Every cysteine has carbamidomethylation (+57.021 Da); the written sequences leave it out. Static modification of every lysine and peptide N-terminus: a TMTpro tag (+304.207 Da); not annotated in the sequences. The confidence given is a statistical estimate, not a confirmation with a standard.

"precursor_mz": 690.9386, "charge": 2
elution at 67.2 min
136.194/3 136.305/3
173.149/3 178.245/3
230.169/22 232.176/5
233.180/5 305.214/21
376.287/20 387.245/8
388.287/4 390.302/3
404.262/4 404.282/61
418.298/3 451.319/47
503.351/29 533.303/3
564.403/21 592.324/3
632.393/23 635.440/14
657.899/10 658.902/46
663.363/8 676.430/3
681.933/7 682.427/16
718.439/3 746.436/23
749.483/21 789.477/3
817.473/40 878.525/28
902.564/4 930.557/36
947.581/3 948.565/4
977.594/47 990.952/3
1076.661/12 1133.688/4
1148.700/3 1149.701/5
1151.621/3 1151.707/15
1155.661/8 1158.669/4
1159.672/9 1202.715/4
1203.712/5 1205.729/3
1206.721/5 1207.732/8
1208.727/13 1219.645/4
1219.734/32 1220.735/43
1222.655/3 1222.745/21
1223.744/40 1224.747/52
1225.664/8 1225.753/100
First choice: VVENALK, confident
Modifications: only the fixed ones; Monoisotopic mass: 1379.8633 Da; From protein: Importin-11 (IPO11, Q9UI26); Taxon: Homo sapiens; Residues whose order the peaks leave open: none
Assigned peaks: 404.282 (b1) | 977.594 (y6) | 451.319 (y1) | 817.473 (b5) | 930.557 (b6) | 503.351 (b2) | 878.525 (y5) | 632.393 (b3) | 746.436 (b4) | 749.483 (y4) | 305.214 (tag ion) | 564.403 (y2) | 376.287 (a1) | 682.427 (parent-NH3²⁺) | 635.440 (y3) | 681.933 (parent-H2O²⁺) | 902.564 (a6) | 718.439 (a4) | 789.477 (a5)

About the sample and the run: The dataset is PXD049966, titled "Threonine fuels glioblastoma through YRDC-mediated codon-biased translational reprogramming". Source organism: Homo sapiens. Conditions of this sample: strain: GSC456; material: glioblastoma stem cells; health: glioblastoma; fraction: 04. Enzyme: trypsin. Fragment spectra were generated by HCD and measured on Orbitrap Fusion Lumos.